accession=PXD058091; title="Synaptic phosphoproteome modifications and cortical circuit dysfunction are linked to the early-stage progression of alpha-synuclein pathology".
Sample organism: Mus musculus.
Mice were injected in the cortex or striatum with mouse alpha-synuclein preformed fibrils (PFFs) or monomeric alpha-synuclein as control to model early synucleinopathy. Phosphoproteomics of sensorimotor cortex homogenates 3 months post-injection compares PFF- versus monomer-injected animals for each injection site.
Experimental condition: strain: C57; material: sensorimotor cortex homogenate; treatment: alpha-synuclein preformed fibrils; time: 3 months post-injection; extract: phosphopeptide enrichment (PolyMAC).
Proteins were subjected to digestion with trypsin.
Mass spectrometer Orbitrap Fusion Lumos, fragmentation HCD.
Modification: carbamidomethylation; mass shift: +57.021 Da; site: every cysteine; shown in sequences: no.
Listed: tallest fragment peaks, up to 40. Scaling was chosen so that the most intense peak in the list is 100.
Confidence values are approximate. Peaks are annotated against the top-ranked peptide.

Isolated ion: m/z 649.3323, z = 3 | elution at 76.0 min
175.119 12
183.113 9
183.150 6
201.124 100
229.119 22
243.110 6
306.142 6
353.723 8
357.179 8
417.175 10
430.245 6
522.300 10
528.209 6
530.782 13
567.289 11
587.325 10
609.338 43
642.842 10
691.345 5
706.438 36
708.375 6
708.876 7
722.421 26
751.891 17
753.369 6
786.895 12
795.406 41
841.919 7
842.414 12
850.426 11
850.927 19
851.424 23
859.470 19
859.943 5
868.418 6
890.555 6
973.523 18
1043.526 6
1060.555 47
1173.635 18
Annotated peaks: 175.119 y1 | 522.300 y4 | 609.338 y5 | 722.421 y6 | 430.245 y7^2 | 973.523 y8 | 1060.555 y9 | 530.782 y9^2 | 1173.635 y10 | 587.325 y10^2 | 708.375 y12^2 | 751.891 y13^2 | 795.406 y14^2 | 229.119 b2 | 357.179 b3 | 1043.526 y9-17 | 642.842 y11-17^2 | 786.895 y14-17^2 | 850.426 y15-18^2 | 850.927 y15-17^2 | 868.418 b8-18 | 201.124 a2 | 243.110 int. NQ | 417.175 int. QSSN | 708.876 y12^2 iso1 | 851.424 y15-17^2 iso1
Proposed peptide: DLQSSNQLSNHISSLFR
Reliability: 99%
Modifications: none; Share of listed intensity explained: 78%; Backbone bonds with an ion: 12 of 16; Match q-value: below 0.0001; Observed mass: 1944.975 Da